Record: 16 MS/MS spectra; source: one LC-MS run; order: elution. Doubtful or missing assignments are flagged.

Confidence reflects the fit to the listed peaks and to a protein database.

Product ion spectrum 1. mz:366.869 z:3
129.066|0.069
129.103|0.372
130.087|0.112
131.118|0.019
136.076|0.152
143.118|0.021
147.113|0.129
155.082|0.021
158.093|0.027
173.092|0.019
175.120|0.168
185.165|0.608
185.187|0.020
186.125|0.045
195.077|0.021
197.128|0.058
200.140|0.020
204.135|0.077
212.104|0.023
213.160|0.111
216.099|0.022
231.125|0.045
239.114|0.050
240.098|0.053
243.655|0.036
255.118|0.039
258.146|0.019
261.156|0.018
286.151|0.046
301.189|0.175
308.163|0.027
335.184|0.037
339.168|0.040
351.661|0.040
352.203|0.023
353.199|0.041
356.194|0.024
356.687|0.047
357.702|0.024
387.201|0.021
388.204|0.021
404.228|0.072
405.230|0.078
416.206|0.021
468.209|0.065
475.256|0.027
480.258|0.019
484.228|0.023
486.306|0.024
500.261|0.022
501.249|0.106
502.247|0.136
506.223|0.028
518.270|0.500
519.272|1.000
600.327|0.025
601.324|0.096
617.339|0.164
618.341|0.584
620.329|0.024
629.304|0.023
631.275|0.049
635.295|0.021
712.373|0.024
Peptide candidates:
  QQLQDGKPGK (0.90)
Modified residues: none; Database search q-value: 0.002
Annotated peaks:
129.103,y1-H2O
130.087,y1-NH3
147.113,y1
186.125,y2-H2O
204.135,y2
239.114,b2-H2O
240.098,b2-NH3
243.655,y5 2+
301.189,y3
352.203,b3-H2O
356.194,y7-H2O 2+
356.687,y7-NH3 2+
480.258,b4-H2O
486.306,y5
601.324,y6
712.373,y7-NH3

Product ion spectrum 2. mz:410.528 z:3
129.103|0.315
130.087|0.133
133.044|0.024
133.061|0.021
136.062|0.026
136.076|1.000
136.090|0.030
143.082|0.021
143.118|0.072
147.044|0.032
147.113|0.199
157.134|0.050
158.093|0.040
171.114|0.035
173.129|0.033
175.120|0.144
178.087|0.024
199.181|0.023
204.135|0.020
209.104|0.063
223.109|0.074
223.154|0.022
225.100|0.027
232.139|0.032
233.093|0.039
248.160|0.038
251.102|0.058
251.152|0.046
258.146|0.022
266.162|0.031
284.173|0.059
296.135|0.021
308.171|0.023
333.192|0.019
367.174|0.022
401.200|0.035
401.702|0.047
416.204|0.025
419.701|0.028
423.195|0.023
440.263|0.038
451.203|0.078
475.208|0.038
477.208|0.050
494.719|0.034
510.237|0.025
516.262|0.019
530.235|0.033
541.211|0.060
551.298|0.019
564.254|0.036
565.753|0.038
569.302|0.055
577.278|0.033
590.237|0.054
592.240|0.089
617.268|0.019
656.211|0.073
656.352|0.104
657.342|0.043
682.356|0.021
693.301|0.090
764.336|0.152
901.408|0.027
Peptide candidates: no reliable match

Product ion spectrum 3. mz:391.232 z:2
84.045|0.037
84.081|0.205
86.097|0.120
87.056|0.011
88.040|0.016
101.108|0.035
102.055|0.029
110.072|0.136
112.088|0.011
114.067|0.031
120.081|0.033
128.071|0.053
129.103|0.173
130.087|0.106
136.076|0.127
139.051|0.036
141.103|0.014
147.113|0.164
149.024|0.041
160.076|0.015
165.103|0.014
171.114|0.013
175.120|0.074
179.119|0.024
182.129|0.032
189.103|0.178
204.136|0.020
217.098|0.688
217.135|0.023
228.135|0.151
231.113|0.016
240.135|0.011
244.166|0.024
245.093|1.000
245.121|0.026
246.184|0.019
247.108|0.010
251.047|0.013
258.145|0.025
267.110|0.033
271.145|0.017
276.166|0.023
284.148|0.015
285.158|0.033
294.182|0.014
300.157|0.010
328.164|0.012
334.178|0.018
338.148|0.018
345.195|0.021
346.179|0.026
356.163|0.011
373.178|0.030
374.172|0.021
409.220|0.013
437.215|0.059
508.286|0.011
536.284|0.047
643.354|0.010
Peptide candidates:
  HEAVVVK (0.55)
  VAEHVVK (0.20)
  anything else (0.25)
Annotated peaks under the best match:
84.045,imm. E-H2O
84.081,imm. K-NH3
101.108,imm. K
102.055,imm. E
110.072,imm. H
129.103,y1-H2O
130.087,y1-NH3
147.113,y1
246.184,y2
267.110,b2
338.148,b3
409.220,a4
437.215,b4
508.286,a5
536.284,b5

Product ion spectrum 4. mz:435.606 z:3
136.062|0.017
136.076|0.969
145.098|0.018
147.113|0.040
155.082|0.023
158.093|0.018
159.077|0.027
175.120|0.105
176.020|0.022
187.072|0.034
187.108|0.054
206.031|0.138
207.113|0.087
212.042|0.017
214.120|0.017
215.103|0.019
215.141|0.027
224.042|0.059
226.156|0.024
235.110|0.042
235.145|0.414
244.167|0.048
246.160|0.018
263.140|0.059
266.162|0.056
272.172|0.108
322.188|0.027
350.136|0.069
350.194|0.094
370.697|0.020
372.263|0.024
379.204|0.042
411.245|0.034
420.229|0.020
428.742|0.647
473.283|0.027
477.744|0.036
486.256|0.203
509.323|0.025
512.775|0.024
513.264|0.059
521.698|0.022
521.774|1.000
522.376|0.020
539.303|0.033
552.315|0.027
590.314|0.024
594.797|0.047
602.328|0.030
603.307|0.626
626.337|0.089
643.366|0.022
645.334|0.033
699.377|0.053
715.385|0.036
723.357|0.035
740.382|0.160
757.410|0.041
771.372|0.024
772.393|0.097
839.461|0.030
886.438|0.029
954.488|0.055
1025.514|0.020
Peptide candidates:
  ELKQALIHKPK (0.30)
  anything else (0.70)
Annotated peaks:
147.113,y1
215.141,a2
226.156,y2-H2O
244.167,y2
372.263,y3
509.323,y4
552.315,b5-H2O

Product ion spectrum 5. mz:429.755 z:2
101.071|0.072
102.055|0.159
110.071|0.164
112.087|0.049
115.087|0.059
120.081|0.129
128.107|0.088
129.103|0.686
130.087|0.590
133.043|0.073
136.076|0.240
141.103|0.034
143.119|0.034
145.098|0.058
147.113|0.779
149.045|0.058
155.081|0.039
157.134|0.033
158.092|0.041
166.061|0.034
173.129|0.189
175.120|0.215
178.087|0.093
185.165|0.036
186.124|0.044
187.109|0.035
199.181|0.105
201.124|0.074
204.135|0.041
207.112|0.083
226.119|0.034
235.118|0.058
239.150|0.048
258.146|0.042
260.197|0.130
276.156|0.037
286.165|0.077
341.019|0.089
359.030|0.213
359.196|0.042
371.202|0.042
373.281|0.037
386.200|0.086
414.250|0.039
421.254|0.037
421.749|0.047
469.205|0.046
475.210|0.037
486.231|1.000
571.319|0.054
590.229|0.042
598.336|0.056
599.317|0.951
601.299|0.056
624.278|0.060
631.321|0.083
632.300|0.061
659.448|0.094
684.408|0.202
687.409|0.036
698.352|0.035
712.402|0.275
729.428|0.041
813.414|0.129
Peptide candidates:
  VRDDIIK (0.65)
  anything else (0.35)
Annotated peaks:
112.087,imm. R-NH3
129.103,y1-H2O
130.087,y1-NH3
147.113,y1
239.150,b2-NH3
260.197,y2
371.202,b3
373.281,y3
469.205,b4-NH3
486.231,b4
571.319,a5
599.317,b5
684.408,a6
712.402,b6

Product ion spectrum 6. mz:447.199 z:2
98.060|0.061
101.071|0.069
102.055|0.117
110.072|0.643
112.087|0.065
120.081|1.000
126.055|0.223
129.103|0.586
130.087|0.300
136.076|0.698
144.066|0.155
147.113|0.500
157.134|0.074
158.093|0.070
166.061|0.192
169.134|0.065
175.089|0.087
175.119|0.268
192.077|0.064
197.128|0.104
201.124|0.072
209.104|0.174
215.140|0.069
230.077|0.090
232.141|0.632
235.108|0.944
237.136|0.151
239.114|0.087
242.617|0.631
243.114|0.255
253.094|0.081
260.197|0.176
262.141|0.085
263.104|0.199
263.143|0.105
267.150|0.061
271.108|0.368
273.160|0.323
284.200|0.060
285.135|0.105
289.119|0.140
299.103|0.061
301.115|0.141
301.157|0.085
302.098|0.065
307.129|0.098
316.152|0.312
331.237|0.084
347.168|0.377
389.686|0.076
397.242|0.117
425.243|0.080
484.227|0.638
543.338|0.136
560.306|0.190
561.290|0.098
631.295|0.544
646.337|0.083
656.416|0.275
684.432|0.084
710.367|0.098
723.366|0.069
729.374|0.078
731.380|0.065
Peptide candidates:
  DFFHDGR (0.95)
Modified residues: none; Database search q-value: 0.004
Annotated peaks:
110.072,imm. H
112.087,imm. R-NH3
120.081,imm. F
158.093,y1-NH3
175.119,y1
232.141,y2
235.108,a2
242.617,y4 2+
253.094,int HD
263.104,b2
285.135,int FH
316.152,y5 2+
347.168,y3
389.686,y6 2+
484.227,y4
631.295,y5

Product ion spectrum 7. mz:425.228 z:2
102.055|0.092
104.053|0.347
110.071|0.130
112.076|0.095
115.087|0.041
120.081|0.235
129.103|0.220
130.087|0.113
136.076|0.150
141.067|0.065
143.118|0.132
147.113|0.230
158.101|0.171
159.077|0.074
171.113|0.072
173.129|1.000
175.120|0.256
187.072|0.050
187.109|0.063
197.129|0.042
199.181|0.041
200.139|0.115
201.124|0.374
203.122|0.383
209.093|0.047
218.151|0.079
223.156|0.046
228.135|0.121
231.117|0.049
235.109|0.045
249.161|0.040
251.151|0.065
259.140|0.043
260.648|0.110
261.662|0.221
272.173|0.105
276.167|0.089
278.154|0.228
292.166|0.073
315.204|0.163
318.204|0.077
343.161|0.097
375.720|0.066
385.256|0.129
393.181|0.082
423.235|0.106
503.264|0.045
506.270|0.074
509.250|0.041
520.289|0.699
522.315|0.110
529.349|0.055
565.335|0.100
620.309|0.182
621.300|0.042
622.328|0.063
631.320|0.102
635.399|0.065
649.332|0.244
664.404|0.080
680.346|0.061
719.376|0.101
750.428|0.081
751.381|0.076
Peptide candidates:
  SLEPFTR (0.80)
  anything else (0.20)
Annotated peaks:
102.055,imm. E
120.081,imm. F
173.129,a2
175.120,y1
201.124,b2
259.140,y2-NH3
260.648,y4 2+
276.167,y2
423.235,y3
503.264,y4-NH3
520.289,y4
631.320,y5-H2O
649.332,y5

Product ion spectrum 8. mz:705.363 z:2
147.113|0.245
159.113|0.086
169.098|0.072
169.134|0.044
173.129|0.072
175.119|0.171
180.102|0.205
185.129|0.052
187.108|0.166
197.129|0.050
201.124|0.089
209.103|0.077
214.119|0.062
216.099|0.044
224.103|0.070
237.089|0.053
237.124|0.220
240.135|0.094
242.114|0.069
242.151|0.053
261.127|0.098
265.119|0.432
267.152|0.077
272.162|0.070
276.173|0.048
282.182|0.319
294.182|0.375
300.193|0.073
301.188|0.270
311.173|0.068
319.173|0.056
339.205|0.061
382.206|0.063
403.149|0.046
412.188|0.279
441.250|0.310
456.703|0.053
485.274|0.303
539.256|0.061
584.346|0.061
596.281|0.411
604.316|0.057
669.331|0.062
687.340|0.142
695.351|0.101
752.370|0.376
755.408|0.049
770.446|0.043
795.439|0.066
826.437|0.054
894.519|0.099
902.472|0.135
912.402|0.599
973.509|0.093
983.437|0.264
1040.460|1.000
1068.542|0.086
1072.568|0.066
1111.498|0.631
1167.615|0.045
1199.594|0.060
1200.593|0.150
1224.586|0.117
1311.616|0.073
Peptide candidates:
  ASDEIVKDTLYR (0.40)
  anything else (0.60)
Annotated peaks:
175.119,y1
403.149,b4
795.439,y6
894.519,y7
1072.568,b10

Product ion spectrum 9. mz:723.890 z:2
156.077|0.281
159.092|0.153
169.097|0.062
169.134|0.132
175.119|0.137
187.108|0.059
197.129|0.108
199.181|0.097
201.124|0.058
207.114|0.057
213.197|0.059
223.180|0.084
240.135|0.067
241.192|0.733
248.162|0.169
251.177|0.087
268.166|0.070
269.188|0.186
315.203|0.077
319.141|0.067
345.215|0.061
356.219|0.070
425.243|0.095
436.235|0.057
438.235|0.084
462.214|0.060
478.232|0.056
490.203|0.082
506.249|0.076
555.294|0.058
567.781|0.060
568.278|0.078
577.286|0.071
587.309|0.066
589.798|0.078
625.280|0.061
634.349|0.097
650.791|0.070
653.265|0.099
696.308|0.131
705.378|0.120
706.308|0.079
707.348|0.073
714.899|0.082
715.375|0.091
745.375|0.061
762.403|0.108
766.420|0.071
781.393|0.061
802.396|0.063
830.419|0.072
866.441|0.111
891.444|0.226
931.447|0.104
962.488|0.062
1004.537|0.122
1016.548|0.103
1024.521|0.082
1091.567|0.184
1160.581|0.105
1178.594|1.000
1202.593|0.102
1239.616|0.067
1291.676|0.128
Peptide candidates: no peptide assigned

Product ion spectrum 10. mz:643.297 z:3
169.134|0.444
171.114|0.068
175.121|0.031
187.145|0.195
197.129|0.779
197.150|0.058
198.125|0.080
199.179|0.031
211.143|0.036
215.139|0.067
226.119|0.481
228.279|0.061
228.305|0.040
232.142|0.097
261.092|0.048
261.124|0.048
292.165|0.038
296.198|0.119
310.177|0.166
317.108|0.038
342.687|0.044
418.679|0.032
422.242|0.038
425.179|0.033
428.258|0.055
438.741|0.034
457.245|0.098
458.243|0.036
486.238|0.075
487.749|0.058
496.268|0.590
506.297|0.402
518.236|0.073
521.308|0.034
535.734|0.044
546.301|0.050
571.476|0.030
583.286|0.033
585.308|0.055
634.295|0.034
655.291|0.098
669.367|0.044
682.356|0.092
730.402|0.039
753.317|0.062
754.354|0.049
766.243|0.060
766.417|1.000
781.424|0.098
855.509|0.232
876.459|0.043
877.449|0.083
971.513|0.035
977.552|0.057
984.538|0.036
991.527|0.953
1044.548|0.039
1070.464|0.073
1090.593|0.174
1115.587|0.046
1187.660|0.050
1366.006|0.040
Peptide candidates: no peptide assigned
Part of the spectrum fits: VPVPQPYPVYK (2+, m/z 643.86): b2 197.129, b3 296.198, y2 310.177, y4 506.297, b5 521.308, y6 766.417, b7 781.424, y8 991.527, y9 1090.593

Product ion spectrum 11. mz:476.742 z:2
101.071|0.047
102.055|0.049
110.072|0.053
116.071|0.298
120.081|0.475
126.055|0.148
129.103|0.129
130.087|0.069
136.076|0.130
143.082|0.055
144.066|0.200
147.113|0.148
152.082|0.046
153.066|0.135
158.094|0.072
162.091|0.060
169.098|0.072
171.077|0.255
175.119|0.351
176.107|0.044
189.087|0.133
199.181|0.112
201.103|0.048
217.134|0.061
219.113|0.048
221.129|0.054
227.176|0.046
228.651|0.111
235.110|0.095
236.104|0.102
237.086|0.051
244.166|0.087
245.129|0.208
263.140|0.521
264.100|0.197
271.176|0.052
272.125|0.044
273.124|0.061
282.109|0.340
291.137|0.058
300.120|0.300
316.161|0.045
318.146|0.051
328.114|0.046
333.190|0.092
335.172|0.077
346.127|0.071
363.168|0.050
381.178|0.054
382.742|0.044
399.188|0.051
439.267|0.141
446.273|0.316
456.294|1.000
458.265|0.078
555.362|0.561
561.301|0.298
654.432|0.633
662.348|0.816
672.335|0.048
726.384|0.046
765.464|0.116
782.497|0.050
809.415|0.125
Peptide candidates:
  VYEDWLK (0.70)
  anything else (0.30)
Annotated peaks:
102.055,imm. E
129.103,y1-H2O
130.087,y1-NH3
136.076,imm. Y
147.113,y1
245.129,b2-H2O
263.140,b2
446.273,y3
561.301,y4
672.335,y5-H2O

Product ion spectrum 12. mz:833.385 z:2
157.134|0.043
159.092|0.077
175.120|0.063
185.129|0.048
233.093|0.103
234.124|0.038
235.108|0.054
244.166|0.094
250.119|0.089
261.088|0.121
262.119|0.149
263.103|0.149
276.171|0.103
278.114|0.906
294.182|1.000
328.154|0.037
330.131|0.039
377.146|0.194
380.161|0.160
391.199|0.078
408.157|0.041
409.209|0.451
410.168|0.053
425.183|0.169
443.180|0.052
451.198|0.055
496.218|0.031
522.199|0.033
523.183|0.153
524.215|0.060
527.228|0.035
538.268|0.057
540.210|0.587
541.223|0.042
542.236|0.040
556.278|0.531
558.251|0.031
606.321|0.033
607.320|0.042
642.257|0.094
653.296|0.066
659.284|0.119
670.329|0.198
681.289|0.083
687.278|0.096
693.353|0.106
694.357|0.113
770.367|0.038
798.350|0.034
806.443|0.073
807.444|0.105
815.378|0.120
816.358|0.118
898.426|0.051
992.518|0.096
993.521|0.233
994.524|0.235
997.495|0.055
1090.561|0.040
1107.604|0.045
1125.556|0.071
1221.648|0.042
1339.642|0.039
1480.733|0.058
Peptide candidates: none found

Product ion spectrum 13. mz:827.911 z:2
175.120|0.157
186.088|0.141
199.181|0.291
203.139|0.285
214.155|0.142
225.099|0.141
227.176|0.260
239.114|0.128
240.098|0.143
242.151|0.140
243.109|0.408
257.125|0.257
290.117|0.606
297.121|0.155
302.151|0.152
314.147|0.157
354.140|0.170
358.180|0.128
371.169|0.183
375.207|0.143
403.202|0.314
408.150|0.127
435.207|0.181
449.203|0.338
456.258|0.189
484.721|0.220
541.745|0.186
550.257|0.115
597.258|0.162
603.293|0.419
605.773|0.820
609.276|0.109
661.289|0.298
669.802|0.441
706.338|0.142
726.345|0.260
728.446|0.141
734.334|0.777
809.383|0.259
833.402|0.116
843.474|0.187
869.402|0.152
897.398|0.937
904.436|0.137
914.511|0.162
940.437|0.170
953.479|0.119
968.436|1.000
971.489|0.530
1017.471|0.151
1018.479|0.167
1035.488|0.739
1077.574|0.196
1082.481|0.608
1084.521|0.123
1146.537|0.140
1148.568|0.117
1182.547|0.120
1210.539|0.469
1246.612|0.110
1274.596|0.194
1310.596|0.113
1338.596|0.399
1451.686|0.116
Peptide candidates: not identified

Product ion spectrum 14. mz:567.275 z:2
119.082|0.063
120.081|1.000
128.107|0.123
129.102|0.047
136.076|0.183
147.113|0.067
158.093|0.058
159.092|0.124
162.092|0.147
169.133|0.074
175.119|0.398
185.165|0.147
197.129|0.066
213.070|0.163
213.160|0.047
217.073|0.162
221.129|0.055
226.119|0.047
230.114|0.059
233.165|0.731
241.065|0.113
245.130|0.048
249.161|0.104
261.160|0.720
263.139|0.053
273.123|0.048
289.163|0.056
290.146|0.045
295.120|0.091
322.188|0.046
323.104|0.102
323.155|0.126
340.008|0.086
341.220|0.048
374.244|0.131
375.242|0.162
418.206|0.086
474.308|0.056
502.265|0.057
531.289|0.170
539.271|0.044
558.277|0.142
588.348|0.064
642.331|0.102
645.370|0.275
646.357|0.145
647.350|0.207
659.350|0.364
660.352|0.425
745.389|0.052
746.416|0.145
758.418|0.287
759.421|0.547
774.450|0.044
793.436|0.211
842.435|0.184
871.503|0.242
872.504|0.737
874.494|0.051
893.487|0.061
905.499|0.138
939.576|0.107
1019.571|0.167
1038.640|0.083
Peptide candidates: unassigned

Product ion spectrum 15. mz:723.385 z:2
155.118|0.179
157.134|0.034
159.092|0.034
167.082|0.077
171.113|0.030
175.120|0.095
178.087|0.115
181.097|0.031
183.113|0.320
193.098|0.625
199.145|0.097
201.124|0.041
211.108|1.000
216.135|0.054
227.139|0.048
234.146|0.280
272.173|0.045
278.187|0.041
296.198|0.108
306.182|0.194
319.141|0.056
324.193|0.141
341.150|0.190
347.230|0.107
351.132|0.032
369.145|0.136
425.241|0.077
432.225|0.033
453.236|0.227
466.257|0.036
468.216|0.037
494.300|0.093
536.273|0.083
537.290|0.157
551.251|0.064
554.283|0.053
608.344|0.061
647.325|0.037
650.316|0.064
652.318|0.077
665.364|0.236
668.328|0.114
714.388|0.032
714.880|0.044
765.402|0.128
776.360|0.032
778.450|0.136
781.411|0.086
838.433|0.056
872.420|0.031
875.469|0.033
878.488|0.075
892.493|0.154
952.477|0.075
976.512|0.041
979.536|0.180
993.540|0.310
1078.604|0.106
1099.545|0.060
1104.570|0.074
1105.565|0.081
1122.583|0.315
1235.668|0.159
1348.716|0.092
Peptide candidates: no peptide assigned

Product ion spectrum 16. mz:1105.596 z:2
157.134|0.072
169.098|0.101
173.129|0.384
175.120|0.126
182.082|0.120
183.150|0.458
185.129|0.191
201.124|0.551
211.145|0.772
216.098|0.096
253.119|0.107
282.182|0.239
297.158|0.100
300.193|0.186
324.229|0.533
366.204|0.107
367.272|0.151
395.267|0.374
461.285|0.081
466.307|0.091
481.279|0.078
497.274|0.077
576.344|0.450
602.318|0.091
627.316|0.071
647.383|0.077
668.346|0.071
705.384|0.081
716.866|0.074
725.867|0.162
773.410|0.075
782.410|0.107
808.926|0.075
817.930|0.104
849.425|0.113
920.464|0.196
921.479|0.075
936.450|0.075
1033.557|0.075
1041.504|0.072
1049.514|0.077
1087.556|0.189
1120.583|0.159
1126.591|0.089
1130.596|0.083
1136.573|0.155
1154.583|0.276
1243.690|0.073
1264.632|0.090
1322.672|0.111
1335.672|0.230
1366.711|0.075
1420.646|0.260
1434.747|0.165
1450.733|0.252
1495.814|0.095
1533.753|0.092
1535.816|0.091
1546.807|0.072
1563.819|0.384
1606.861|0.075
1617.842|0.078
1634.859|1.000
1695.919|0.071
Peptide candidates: not identified

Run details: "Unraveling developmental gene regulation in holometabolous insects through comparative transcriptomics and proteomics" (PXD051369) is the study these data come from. Organism: Bombyx mori. Experimental condition: material: whole animal; time: pupa, day 3 post-pupation; stage: pupa. The protease used was trypsin. The fragmentation method was HCD, and the measurements were made on Orbitrap Exploris 480.